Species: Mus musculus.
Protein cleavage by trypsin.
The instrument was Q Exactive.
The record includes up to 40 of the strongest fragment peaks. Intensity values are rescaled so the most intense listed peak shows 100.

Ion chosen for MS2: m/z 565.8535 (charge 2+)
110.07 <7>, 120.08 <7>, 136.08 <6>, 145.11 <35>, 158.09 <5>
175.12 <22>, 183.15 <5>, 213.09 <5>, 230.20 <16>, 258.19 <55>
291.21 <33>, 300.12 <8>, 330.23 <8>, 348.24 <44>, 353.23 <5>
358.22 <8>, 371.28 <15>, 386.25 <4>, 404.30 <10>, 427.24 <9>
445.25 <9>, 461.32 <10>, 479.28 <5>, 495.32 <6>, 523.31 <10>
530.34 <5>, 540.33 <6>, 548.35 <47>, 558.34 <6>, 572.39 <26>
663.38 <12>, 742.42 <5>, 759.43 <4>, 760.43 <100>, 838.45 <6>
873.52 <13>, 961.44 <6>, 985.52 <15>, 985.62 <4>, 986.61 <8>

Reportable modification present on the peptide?
Yes, modified as follows: an iTRAQ 4-plex tag on the N-terminus and an iTRAQ 4-plex tag on K8.

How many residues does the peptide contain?
Residue count: 8.

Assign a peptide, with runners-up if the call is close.
[iTRAQ4plex]-LIPDSIGK[iTRAQ4plex] - 99%

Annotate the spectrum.
* 145.11 = tag ion
* 213.09 = internal PD
* 230.20 = a(1)
* 258.19 = b(1)
* 291.21 = y(1)
* 300.12 = internal PDS
* 330.23 = y(2)-H2O
* 348.24 = y(2)
* 371.28 = b(2)
* 461.32 = y(3)
* 530.34 = y(4)-H2O
* 548.35 = y(4)
* 663.38 = y(5)
* 742.42 = y(6)-H2O
* 760.43 = y(6)
* 873.52 = y(7)

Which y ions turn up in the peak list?
y1, y2, y3, y4, y5, y6 and y7.

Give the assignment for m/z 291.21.
m/z 291.21 is assigned as y(1), that is, the last residue (K), charge 1+.